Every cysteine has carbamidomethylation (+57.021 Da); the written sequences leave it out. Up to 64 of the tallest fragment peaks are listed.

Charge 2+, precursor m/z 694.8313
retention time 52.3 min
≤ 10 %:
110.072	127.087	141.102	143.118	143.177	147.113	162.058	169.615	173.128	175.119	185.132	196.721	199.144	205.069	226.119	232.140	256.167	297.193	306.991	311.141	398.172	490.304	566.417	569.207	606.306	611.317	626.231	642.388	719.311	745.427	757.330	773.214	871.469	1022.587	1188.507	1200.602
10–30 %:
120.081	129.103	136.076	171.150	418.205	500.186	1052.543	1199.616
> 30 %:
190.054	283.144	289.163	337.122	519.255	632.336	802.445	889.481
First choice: (+42.01)-M(+15.99)FYSGLLTEGGR
How sure: very high
Modified residues: acetylation on the N-terminus and oxidation on M1
Monoisotopic mass: 1387.6442 Da
Error: +2.8 ppm
Taxon: Homo sapiens
Neutral mass: 1387.648 Da
Peaks accounted for: 190.054 (b1) | 889.481 (y9) | 519.255 (y5) | 337.122 (b2) | 802.445 (y8) | 283.144 (internal FY-CO) | 632.336 (y6) | 289.163 (y3) | 120.081 (immonium F) | 500.186 (b3) | 136.076 (immonium Y) | 1199.616 (y11) | 418.205 (y4) | 1052.543 (y10) | 626.231 (b5-H2O) | 175.119 (y1) | 398.172 (internal FYS) | 311.141 (internal FY) | 569.207 (b4-H2O) | 871.469 (y9-H2O) | 757.330 (b6) | 745.427 (y7) | 232.140 (y2) | 162.058 (a1)

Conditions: The material is from Homo sapiens. Digest: trypsin. Acquired with HCD fragmentation.